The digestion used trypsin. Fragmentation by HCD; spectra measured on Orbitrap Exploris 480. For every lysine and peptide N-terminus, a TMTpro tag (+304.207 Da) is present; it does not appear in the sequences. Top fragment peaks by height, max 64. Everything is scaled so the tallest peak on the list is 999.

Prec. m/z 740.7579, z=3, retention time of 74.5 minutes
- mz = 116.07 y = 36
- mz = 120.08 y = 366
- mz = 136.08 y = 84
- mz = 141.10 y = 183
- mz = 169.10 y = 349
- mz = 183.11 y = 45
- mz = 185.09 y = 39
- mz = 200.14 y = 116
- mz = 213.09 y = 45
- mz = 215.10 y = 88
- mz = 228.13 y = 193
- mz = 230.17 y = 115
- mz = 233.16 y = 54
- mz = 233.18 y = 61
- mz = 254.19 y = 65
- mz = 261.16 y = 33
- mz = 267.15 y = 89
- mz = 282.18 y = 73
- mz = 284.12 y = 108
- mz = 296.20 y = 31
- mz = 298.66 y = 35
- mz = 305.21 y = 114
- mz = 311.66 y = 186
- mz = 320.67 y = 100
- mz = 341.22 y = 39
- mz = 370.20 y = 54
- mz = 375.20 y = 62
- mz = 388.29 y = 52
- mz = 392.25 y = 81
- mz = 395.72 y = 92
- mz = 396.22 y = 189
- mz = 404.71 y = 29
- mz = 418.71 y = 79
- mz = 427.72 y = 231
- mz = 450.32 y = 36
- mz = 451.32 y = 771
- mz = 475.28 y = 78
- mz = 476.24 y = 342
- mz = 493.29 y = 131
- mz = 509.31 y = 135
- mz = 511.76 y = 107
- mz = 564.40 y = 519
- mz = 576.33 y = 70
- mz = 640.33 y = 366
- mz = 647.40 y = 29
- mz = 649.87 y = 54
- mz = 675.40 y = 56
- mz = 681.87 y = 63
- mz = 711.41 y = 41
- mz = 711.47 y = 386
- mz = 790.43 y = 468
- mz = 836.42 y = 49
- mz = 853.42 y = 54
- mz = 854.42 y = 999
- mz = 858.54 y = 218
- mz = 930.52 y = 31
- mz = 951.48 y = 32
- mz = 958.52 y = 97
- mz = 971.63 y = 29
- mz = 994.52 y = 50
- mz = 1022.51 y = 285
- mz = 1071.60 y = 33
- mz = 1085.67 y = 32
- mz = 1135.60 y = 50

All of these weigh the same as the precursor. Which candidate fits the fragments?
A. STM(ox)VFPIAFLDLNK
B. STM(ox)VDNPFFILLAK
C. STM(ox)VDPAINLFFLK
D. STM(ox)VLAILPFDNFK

C fits best.

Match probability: 0.99
Annotated peaks:
y1	451.32
y2	564.40
y3	711.47
y4	858.54
y5	971.63
y6	1085.67
b1	392.25
b2	493.29
b3	640.33
b5	854.42
b6	951.48
b7	1022.51
b8	1135.60
b2-H2O	475.28
b3-CH4SO	576.33
b4-CH4SO	675.40
b5-CH4SO	790.43
b5-H2O	836.42
b7-CH4SO	958.52
b8-CH4SO	1071.60
a7	994.52
internal PA-CO	141.10
internal PA	169.10
internal DP-CO	185.09
internal IN-CO	200.14
internal DP	213.09
internal VD	215.10
internal IN	228.13
internal LF-CO	233.16
internal LF	261.16
internal PAI	282.18
internal DPA	284.12
internal INL	341.22
internal NLF	375.20
internal PAIN	396.22
internal PAINL	509.31
immonium F	120.08
whole tag	305.21